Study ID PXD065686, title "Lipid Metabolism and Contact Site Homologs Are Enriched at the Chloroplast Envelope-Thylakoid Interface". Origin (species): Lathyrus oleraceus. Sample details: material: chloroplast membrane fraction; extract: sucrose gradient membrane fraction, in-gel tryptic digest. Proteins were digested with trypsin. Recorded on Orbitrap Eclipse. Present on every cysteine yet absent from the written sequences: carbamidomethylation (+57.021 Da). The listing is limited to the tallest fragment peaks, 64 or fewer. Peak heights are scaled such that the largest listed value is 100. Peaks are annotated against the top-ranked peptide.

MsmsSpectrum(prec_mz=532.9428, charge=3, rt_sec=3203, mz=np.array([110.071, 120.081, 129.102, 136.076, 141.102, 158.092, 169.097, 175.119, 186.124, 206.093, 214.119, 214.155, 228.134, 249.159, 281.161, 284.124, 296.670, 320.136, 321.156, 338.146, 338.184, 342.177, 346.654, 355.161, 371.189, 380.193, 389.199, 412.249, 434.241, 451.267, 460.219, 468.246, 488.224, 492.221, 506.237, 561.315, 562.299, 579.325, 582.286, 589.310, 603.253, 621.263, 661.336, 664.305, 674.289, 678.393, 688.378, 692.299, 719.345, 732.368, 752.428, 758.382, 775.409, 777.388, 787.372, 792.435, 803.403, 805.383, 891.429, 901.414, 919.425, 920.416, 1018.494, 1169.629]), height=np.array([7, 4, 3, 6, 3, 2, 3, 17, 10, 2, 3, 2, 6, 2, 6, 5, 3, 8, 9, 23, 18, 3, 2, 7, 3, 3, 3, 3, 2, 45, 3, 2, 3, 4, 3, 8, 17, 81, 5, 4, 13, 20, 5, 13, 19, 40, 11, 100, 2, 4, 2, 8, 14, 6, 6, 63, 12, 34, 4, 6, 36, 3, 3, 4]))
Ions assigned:
175.119 → y1 +R
338.184 → y2 +Y
451.267 → y3 +I
579.325 → y4 +Q
678.393 → y5 +V
792.435 → y6 +N
338.146 → b3 +EAH
506.237 → b5 +PA
621.263 → b6 +D
692.299 → b7 +A
346.654 → b7++
805.383 → b8 +I
919.425 → b9 +N
460.219 → b9++
1018.494 → b10 +V
158.092 → y1-NH3
321.156 → y2-NH3
434.241 → y3-NH3
561.315 → y4-H2O
562.299 → y4-NH3
775.409 → y6-NH3
320.136 → b3-H2O
488.224 → b5-H2O
603.253 → b6-H2O
674.289 → b7-H2O
787.372 → b8-H2O
901.414 → b9-H2O
664.305 → a7
777.388 → a8
891.429 → a9
141.102 → internal PA-CO
169.097 → internal PA
186.124 → internal NV-CO
214.119 → internal NV
228.134 → internal IN
284.124 → internal PAD
342.177 → internal NVQ
355.161 → internal PADA
468.246 → internal PADAI
582.286 → internal PADAIN
110.071 → immonium H
136.076 → immonium Y
Top candidate: EAHPADAINVQIYR
How sure: 99%
Mods: none
Precursor mass error: +0.6 ppm
Intensity explained: 88%
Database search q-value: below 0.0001
Precursor neutral mass: 1595.807 Da